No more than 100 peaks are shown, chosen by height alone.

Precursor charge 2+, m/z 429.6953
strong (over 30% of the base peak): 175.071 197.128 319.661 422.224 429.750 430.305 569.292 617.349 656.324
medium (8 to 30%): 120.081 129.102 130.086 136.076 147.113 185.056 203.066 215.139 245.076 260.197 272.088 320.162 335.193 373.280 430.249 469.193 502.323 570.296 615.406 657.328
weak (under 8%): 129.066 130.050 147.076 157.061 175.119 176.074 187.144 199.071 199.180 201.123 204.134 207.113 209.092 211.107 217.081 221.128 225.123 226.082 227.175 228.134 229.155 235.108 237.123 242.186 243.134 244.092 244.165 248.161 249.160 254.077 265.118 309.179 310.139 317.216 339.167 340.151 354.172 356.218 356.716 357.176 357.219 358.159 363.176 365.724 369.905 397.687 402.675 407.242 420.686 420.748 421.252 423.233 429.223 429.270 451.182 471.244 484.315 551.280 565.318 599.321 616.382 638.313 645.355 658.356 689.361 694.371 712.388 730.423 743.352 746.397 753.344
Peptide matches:
  DSSFSSTK 99%
Modifications: none | Formula: C35H55N9O16 | Calculated monoisotopic mass: 857.3767 Da | Mass error: -0.7 ppm | Bond coverage: 7 of 7 | Order not shown by the fragments: none
Assigned peaks: 147.113 = y1+ +K; 248.161 = y2+ +T; 335.193 = y3+ +S; 422.224 = y4+ +S; 569.292 = y5+ +F; 656.324 = y6+ +S; 743.352 = y7+ +S; 203.066 = b2+ +DS; 129.102 = y1-H2O+; 130.086 = y1-NH3+; 551.280 = y5-H2O+; 638.313 = y6-H2O+; 319.661 = y6-H2O++; 363.176 = y7-H2O++; 185.056 = b2-H2O+; 272.088 = b3-H2O+; 175.071 = a2+; 420.686 = precursor-H2O++; 207.113 = int SF-CO; 235.108 = int SF; 120.081 = imm. F; 176.074 = a2+ isotope; 320.162 = y6-H2O++ isotope; 570.296 = y5+ isotope; 657.328 = y6+ isotope

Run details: Recorded for this sample: run type: standard. Tandem mass spectra were obtained by HCD. These are synthetic peptides, not a digest.